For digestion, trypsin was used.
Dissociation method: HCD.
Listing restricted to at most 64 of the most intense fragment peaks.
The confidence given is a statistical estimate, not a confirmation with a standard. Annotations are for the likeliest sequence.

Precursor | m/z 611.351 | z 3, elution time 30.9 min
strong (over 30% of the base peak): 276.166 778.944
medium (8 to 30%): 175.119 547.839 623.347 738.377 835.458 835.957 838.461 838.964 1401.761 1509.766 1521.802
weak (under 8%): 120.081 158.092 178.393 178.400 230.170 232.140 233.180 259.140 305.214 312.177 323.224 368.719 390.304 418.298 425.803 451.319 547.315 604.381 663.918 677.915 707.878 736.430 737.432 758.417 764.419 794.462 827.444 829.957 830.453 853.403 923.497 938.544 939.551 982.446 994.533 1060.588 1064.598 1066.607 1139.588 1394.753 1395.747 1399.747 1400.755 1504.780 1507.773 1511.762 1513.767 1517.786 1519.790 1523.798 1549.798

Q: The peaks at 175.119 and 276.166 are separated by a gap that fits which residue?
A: Spacing 101.047 -> threonine (T), residue mass 101.048.

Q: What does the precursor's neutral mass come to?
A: First m/z − 1.00728, then × 3: 1831.031 Da.

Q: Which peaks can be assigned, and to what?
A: 175.119 -> y1 +R; 276.166 -> y2 +T; 738.377 -> y6; 853.403 -> y7 +D; 982.446 -> y8 +E; 707.878 -> y9^2 +K[TMTpro]; 418.298 -> b1 +[TMTpro]-I; 425.803 -> b2^2 +K[TMTpro]; 547.839 -> b4^2 +ED; 604.381 -> b5^2 +L; 677.915 -> b6^2 +F; 778.944 -> b8^2 +SD; 158.092 -> y1-NH3; 259.140 -> y2-NH3; 390.304 -> a1; 120.081 -> Imm-F; 305.214 -> whole tag

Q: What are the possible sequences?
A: [TMTpro]-IK[TMTpro]EDLFSDTR, 99%

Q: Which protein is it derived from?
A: Ribosomal RNA-processing protein 1 (RRP1, P35178), residues 238 to 247.